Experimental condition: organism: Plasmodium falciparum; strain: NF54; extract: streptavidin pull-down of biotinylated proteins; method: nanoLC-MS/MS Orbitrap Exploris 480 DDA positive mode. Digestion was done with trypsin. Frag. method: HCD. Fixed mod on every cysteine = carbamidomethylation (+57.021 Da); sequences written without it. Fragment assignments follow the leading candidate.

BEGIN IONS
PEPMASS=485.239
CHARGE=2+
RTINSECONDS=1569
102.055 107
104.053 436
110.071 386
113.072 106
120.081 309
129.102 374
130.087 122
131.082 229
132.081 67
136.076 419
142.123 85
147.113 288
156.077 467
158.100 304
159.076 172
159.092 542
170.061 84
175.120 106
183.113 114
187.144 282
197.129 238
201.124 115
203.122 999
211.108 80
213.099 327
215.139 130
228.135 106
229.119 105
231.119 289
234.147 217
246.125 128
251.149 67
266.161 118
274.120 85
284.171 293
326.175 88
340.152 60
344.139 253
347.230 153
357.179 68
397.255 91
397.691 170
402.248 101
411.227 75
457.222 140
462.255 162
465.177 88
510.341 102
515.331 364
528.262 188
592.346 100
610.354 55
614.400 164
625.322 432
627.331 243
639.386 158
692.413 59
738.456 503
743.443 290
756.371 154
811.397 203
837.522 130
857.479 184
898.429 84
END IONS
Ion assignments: 129.10 is y1-H2O | 130.09 is y1-NH3 | 131.08 is a2 | 136.08 is Y immonium | 147.11 is y1 | 159.08 is b2 | 159.09 is W immonium | 234.15 is y2 | 347.23 is y3 | 397.69 is y6-NH3^2 | 462.26 is y4 | 465.18 is internal WYD | 625.32 is y5 | 811.40 is y6 | 898.43 is y7
Matches:
* ASWYDLSK (prob. 99%)
Molecular formula: C45H64N10O14 | Theoretical neutral mass: 968.4603 Da | Matched intensity: 28% | Backbone bonds with an ion: 7 of 7 | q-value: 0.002 | Measured neutral mass: 968.463 Da | Residues whose order the peaks leave open: none